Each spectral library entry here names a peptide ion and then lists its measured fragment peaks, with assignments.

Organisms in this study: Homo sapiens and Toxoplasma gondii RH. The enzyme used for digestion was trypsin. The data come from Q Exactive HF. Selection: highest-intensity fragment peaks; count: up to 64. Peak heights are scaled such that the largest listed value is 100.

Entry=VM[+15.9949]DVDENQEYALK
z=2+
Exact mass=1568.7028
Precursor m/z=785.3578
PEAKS
1109.516;100 [y9]
1323.604;72 [y11]
815.466;60
1056.515;53
1157.626;46
794.384;42
1162.625;41
1037.446;39
893.452;34
1208.583;34 [y10]
914.535;31
1144.564;28
994.485;28 [y8]
1016.510;27
831.439;25
1150.530;22
362.139;21 [b3]
1344.640;21
210.026;20
865.447;20 [y7]
902.461;17
1313.587;16
1184.565;16
950.421;15
494.299;13 [y4]
303.178;13
750.424;12
758.441;12
166.087;12
631.318;11
768.384;11
1100.575;10
244.166;10
529.310;10
760.391;10
588.313;9
687.408;9
572.307;9
776.383;8
623.337;7 [y5]
315.203;6
285.040;6
247.111;6 [b2]
212.041;6
263.070;6
175.119;6
296.136;5
725.855;5
720.354;5
730.362;5
433.212;5
331.236;5 [y3]
129.103;5 [y1-H2O]
298.140;5 [b3-CH4SO]
742.375;5
689.355;4
753.355;4
554.288;4
586.356;4
804.388;4
440.213;4
268.013;4
326.172;4
147.113;4 [y1]
//
Chance of being right: 99%